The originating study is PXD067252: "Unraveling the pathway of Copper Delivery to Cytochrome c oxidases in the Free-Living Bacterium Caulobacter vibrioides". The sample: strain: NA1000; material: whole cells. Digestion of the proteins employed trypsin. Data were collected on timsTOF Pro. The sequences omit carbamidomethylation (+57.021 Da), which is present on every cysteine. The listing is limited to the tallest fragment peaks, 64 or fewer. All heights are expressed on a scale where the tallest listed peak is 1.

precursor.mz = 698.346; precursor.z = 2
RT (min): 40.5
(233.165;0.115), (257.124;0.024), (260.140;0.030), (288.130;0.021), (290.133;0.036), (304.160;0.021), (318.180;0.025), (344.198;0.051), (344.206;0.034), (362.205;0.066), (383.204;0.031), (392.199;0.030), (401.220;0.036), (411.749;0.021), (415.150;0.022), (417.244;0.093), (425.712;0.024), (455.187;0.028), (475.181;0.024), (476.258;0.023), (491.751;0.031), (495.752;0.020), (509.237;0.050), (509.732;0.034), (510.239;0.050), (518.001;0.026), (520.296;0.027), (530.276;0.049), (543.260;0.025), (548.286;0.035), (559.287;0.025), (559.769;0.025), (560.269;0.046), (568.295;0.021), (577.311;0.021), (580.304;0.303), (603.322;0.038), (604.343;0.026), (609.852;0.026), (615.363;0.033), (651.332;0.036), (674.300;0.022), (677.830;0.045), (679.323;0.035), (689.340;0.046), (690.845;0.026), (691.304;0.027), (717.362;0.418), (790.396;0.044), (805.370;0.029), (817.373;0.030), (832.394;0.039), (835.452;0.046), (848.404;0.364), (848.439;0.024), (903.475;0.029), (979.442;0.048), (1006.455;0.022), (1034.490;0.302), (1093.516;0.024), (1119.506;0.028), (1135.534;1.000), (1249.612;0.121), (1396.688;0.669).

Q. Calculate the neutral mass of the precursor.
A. 1394.677 Da, i.e. (m/z − 1.00728) × 2.

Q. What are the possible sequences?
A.
1) FLTWMHYLER 0.99

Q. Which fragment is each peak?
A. a2 at 233.165, y2 at 304.160, b3-H2O at 344.198, b3 at 362.205, y3 at 417.244, internal-WMH at 455.187, y7-NH3^2+ at 509.237, b4-H2O at 530.276, b4 at 548.286, y4 at 580.304, a5 at 651.332, b5 at 679.323, precursor-H2O^2+ at 689.340, y5 at 717.362, y6 at 848.404, b7 at 979.442, y7 at 1034.490, y8 at 1135.534

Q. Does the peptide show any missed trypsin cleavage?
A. No site was missed.